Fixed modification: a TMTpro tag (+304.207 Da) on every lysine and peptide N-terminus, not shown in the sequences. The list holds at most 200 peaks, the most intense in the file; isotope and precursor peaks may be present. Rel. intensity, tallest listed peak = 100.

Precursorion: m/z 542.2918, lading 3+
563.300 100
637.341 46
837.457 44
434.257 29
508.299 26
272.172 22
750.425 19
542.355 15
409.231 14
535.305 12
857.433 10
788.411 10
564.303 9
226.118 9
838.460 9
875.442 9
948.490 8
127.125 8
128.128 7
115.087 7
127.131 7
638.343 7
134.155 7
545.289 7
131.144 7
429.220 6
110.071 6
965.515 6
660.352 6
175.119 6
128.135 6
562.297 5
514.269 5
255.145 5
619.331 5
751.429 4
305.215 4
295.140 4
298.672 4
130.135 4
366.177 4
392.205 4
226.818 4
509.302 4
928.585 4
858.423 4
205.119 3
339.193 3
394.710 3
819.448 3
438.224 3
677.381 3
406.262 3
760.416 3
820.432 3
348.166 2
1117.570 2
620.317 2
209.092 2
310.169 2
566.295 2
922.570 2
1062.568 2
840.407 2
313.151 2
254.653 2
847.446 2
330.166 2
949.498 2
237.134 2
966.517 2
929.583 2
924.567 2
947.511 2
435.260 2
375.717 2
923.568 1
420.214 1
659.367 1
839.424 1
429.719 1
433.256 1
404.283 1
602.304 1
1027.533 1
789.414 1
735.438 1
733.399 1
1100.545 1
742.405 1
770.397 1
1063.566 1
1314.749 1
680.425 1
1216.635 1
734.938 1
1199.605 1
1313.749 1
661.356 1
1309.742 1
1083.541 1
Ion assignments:
* 175.119 = y1
* 272.172 = y2
* 409.231 = y3
* 205.119 = y3++
* 508.299 = y4
* 254.653 = y4++
* 637.341 = y5
* 750.425 = y6
* 375.717 = y6++
* 837.457 = y7
* 965.515 = y8
* 1062.568 = y9
* 434.257 = b1
* 563.300 = b2
* 660.352 = b3
* 788.411 = b4
* 875.442 = b5
* 1117.570 = b7
* 1216.635 = b8
* 255.145 = y2-NH3
* 392.205 = y3-NH3
* 619.331 = y5-H2O
* 620.317 = y5-NH3
* 310.169 = y5-H2O++
* 733.399 = y6-NH3
* 819.448 = y7-H2O
* 820.432 = y7-NH3
* 947.511 = y8-H2O
* 948.490 = y8-NH3
* 545.289 = b2-H2O
* 770.397 = b4-H2O
* 857.433 = b5-H2O
* 858.423 = b5-NH3
* 1100.545 = b7-NH3
* 1199.605 = b8-NH3
* 406.262 = a1
* 535.305 = a2
* 760.416 = a4
* 847.446 = a5
* 226.118 = internal-PQ
* 237.134 = internal-VH
* 295.140 = internal-PQS-H2O
* 313.151 = internal-PQS
* 330.166 = internal-SIE
* 348.166 = internal-EVH-H2O
* 366.177 = internal-EVH
* 110.071 = Imm-H
* 305.215 = tag ion
* 127.125 = reporter ion
* 127.131 = reporter ion
* 128.128 = reporter ion
* 128.135 = reporter ion
* 130.135 = reporter ion
* 131.144 = reporter ion
* 134.155 = reporter ion
* 435.260 = b1 isotope
* 509.302 = y4 isotope
* 564.303 = b2 isotope
* 638.343 = y5 isotope
* 661.356 = b3 isotope
* 751.429 = y6 isotope
* 789.414 = b4 isotope
* 838.460 = y7 isotope
* 949.498 = y8-NH3 isotope
* 966.517 = y8 isotope
* 1063.566 = y9 isotope
Peptide call: EEPQSIEVHPR
Confidence: 99%
Modified residues: only the fixed ones
Elemental formula: C64[13C]7H114N18[15N]2O23
Error: -0.3 ppm
Share of listed intensity explained: 86%
Cleavages seen: 10 of 10
Residues the ladder does not order: none

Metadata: Digested with trypsin. Tandem mass spectra were obtained on Orbitrap Fusion Lumos.